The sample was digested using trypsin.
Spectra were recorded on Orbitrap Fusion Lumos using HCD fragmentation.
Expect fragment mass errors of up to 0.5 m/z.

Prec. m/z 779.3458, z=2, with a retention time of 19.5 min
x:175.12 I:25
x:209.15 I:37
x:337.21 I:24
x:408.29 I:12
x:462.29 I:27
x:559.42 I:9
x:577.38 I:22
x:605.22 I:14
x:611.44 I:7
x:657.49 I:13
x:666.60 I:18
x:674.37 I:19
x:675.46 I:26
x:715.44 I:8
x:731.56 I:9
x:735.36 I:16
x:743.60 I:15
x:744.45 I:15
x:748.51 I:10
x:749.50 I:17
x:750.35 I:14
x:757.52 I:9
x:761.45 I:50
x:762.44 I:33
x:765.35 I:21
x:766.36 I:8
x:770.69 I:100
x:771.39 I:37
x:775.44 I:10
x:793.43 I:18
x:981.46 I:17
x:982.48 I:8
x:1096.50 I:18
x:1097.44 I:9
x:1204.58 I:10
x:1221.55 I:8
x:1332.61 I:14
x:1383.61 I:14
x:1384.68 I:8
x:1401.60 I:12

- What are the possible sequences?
  AHQAQNDTDDMRR - 99%

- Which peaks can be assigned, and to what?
  - 770.69: precursor-H2O++
- 209.15: b2
- 462.29: y3
- 675.46: y11++
- 175.12: y1
- 337.21: b3
- 577.38: y4
- 765.35: b7
- 674.37: y5-H2O
- 793.43: y6
- 1096.50: b10
- 981.46: b9
- 1383.61: b12
- 1332.61: y11-NH3
- 408.29: b4
- 1204.58: y10-NH3
- 775.44: y6-H2O
- 1097.44: b10 M+1
- 1384.68: b12 M+1
- 766.36: b7 M+1
- 982.48: b9 M+1
- 1221.55: y10
- 611.44: y10++